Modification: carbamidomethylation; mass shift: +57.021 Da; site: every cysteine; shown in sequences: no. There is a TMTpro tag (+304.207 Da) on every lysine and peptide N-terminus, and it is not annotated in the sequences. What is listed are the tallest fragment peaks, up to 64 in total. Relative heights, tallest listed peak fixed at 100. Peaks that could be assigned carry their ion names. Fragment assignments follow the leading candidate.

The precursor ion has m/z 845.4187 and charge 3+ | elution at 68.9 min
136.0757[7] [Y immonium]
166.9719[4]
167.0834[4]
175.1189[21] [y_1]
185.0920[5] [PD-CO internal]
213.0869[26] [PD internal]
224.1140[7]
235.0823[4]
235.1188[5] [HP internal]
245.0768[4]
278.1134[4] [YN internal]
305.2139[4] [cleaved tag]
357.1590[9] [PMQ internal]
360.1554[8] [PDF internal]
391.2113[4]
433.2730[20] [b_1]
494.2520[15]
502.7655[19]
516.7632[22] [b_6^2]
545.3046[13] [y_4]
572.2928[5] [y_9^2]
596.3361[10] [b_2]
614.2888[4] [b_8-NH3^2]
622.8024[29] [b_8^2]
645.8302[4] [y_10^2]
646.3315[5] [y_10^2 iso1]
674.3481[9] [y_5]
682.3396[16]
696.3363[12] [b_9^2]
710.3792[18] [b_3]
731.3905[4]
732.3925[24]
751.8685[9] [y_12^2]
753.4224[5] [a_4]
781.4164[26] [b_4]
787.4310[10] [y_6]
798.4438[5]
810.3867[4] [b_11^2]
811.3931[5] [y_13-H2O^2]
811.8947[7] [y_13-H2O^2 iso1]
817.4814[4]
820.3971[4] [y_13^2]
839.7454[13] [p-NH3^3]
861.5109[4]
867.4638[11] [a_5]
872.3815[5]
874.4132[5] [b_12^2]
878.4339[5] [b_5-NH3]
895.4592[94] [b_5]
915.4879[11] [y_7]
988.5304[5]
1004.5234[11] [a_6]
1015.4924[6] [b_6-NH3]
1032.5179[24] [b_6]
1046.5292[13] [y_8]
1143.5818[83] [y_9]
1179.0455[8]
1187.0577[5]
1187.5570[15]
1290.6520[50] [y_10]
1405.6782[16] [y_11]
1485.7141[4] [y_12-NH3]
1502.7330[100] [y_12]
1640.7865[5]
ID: QYNANHPDFPMQIEQLER (0.99)
Modified residues: only the fixed ones; Chemical formula: C105[13C]7H169N29[15N]2O34S; Calculated mass: 2533.2344 Da; Error: -0.1 ppm; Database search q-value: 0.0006; From protein: Cytoplasmic dynein 1 heavy chain 1 (Dync1h1, Q9JHU4); Residues: 2469-2486; Peptide ends: one end was not made by the enzyme

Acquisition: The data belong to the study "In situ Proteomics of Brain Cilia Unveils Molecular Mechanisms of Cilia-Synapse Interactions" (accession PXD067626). Taxon: Mus musculus. Digestion protease: trypsin. Fragmented by HCD.